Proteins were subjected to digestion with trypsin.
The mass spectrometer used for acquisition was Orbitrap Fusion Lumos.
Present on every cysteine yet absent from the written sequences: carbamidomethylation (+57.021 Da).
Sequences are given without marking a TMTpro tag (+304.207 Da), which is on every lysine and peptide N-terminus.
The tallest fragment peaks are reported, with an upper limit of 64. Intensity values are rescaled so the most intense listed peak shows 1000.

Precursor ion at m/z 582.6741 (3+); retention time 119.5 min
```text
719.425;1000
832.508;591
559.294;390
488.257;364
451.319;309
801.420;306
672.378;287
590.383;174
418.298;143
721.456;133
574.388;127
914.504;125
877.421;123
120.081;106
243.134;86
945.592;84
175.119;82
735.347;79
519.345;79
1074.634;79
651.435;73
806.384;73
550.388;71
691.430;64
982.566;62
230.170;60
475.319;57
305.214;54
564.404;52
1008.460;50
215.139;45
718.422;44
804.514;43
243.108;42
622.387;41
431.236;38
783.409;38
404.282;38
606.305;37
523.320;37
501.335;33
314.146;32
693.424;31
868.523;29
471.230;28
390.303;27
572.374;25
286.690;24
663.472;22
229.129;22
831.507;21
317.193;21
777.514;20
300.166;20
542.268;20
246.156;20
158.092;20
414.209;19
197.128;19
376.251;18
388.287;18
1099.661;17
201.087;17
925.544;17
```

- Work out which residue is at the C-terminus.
  Arginine, R.

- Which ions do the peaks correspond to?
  [(175.12, "y1 +R"), (246.16, "y2 +A"), (317.19, "y3 +A"), (431.24, "y4 +N"), (488.26, "y5 +G"), (559.29, "y6 +A"), (672.38, "y7 +L"), (801.42, "y8 +E"), (914.50, "y9 +L"), (418.30, "b1 +L"), (519.35, "b2 +T"), (590.38, "b3 +A"), (719.43, "b4 +E"), (832.51, "b5 +I"), (945.59, "b6 +L"), (1074.63, "b7 +E"), (158.09, "y1-NH3"), (229.13, "y2-NH3"), (300.17, "y3-NH3"), (414.21, "y4-NH3"), (471.23, "y5-NH3"), (542.27, "y6-NH3"), (783.41, "y8-H2O"), (501.34, "b2-H2O"), (572.37, "b3-H2O"), (390.30, "a1"), (691.43, "a4"), (804.51, "a5"), (201.09, "AE internal"), (215.14, "EI-CO internal"), (243.11, "AGN internal"), (243.13, "EI internal"), (314.15, "AGNA internal"), (305.21, "tag ion")]

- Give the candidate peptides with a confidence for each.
  LTAEILELAGNAAR
Estimated confidence: confident

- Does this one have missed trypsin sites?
  No.